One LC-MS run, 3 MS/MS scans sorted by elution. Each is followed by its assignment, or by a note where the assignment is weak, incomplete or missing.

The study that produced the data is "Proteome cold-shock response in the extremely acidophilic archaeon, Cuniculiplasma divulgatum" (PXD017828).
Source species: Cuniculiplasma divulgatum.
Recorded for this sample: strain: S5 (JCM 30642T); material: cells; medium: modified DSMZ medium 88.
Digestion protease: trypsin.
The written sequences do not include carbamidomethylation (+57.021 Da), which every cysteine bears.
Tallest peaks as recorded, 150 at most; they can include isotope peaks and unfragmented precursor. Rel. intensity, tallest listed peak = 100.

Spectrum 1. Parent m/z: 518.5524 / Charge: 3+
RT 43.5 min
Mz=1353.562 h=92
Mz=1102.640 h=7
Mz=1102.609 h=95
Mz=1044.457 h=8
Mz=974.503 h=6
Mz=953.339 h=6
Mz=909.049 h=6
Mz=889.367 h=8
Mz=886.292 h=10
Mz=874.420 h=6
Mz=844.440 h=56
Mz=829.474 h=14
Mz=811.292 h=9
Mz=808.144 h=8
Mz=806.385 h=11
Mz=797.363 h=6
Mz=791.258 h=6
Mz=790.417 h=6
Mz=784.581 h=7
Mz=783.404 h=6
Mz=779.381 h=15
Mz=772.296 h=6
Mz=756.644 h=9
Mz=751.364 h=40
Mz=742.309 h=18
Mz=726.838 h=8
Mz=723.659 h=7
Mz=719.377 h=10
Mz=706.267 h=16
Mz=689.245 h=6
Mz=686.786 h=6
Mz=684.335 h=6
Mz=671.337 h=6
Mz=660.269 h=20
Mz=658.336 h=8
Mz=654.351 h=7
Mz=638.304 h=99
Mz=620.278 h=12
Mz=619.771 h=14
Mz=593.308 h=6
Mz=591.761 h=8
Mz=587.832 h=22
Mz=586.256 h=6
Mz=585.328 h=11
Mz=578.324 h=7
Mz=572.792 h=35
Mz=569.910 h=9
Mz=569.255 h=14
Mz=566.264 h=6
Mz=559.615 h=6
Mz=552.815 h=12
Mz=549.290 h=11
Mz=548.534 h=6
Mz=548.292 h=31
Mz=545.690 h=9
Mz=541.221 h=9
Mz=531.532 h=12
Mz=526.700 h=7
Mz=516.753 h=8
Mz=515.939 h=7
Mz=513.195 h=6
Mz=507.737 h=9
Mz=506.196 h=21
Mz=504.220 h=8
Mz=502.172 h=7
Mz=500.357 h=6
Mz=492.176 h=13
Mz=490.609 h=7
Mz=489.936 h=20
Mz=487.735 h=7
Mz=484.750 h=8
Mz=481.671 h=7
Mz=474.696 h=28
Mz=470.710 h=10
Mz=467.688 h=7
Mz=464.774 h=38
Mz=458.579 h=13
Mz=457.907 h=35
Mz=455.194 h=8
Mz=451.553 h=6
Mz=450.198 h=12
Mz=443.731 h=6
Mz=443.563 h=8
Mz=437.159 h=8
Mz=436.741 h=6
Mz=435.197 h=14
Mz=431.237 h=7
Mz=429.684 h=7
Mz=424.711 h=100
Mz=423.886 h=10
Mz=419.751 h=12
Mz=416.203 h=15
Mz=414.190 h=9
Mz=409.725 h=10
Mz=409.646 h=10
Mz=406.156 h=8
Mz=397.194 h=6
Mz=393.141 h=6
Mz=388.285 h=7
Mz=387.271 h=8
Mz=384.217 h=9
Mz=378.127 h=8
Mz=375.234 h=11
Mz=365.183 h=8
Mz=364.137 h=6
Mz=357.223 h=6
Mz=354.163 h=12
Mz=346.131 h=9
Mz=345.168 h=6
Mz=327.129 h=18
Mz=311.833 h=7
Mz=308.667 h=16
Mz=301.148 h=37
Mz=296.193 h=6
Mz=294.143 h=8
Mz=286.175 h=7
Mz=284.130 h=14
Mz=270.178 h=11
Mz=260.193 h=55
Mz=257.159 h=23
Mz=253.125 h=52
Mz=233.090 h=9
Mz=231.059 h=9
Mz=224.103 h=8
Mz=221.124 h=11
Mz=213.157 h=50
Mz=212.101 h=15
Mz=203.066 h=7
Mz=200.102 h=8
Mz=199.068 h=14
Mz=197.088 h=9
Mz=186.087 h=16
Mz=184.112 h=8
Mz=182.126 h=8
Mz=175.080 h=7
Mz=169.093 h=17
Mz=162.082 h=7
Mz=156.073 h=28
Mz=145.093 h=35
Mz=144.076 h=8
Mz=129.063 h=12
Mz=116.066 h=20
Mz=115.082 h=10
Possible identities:
1. AEDGHFFEETDEK - 0.80
2. other - 0.20
Labelled peaks: 1044.457 [y8], 619.771 [y10(2+)], 1353.562 [y11], 492.176 [b5-H2O], 620.278 [y10(2+) isotope]

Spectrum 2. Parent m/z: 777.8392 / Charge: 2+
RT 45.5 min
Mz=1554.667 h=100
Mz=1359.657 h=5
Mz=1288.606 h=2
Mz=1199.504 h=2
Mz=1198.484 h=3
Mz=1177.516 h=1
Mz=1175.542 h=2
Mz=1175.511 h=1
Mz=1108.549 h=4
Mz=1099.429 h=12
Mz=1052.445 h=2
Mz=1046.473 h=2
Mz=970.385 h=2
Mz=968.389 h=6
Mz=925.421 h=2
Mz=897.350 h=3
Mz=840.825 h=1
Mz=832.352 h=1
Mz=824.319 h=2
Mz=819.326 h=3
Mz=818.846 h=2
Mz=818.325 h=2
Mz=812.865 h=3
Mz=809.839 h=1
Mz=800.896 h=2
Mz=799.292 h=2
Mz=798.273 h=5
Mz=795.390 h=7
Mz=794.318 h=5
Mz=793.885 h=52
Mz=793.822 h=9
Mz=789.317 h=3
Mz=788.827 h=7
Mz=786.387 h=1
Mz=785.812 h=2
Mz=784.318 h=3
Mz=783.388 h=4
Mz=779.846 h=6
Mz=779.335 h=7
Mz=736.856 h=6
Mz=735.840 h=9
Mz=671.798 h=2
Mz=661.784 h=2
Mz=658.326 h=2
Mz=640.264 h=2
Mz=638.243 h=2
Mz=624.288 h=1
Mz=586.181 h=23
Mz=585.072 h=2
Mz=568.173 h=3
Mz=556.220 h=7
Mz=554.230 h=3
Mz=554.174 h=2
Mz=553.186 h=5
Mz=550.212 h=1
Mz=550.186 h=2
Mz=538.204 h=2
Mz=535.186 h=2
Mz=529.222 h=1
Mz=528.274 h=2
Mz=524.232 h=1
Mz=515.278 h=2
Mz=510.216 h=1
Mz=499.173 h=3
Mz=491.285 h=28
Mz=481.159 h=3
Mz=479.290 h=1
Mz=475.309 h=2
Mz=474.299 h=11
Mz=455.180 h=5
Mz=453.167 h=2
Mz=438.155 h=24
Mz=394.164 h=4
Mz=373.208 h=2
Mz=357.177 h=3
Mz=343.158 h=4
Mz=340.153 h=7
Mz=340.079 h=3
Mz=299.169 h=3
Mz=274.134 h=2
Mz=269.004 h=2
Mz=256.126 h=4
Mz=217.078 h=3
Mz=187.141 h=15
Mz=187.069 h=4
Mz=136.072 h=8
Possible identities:
1. IDGAVMAVCSDCEK - 0.90
Labelled peaks: 638.243 [y5], 798.273 [y6], 897.350 [y7], 968.389 [y8], 1099.429 [y9], 550.212 [y9(2+)], 1198.484 [y10], 357.177 [b4], 658.326 [b7], 1554.667 [precursor]

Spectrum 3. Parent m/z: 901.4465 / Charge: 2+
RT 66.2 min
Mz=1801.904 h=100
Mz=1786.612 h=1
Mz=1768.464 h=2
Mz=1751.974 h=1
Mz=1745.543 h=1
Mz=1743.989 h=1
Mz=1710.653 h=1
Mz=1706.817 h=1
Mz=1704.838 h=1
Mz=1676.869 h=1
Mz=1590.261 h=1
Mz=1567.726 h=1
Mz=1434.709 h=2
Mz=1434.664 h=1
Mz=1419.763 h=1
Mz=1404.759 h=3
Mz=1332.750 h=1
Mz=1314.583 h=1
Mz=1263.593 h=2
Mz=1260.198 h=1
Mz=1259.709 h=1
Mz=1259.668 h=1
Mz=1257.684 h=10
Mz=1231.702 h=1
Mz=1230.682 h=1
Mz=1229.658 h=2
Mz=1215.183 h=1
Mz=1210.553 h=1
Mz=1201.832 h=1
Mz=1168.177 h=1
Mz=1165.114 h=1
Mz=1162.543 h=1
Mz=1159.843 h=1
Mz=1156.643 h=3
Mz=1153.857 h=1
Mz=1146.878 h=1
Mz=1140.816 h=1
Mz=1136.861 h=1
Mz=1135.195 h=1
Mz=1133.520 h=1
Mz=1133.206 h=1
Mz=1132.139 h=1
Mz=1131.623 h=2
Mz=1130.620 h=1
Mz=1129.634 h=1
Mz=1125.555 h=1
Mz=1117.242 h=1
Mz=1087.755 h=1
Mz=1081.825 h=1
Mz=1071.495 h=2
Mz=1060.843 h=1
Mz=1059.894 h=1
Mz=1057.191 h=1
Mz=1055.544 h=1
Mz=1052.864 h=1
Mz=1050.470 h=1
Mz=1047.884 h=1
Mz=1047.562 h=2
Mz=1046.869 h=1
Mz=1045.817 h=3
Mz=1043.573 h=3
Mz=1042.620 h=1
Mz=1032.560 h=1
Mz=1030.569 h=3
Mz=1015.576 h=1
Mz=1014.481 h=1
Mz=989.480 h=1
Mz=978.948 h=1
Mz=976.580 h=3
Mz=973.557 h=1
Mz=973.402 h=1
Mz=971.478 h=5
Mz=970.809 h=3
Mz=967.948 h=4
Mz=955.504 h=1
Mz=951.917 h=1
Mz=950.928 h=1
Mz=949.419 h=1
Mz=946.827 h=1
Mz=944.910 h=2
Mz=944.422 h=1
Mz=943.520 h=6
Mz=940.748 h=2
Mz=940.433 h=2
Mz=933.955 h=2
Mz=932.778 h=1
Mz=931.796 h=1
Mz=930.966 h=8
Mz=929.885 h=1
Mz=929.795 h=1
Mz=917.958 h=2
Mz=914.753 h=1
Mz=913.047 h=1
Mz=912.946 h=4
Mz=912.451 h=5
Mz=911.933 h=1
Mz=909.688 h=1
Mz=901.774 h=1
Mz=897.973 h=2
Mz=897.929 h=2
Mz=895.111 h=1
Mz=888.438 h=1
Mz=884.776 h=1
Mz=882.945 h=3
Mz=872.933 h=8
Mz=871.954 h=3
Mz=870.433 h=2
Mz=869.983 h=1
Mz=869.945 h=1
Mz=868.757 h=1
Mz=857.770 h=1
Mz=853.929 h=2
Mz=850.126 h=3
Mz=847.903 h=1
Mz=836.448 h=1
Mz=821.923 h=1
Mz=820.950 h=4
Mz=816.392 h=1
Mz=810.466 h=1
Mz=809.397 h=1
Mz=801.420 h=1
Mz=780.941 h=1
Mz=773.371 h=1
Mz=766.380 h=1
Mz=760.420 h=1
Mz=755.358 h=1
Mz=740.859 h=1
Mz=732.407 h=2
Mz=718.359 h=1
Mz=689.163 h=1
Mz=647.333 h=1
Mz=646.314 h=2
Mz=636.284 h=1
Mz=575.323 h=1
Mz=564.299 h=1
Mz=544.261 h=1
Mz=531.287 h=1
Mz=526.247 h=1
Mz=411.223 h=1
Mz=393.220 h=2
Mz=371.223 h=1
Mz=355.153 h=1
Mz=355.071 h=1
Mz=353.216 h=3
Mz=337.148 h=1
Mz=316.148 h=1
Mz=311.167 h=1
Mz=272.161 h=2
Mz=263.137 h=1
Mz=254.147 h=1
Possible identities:
1. AISVPAPIDDAIDAYDR - 0.60
2. other - 0.40
Labelled peaks: 1263.593 [y11], 809.397 [y15(2+)], 272.161 [b3], 371.223 [b4], 254.147 [b3-H2O], 353.216 [b4-H2O], 1801.904 [precursor]